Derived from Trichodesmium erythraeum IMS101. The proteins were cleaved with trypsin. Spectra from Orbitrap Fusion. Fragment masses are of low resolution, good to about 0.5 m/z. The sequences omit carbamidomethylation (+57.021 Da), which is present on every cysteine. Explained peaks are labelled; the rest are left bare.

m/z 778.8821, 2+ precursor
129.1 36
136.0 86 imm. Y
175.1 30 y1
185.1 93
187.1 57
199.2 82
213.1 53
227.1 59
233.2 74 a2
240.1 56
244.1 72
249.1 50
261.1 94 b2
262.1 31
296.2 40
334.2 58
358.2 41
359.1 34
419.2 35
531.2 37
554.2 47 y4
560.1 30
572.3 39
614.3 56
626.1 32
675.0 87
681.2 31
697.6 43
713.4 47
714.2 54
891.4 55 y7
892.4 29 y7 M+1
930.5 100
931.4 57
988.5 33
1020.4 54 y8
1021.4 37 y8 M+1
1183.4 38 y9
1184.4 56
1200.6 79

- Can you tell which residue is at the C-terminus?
  Arginine, written R.

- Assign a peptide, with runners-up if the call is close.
    IFLYEAEHTFMR [very strong, 99%]

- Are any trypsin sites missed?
  No.

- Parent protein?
  Carboxymethylenebutenolidase (Tery_0392, Q119G4), residues 207 to 218.

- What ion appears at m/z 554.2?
  The peak at m/z 554.2 belongs to y4, i.e. the last 4 residues (TFMR), charge 1+.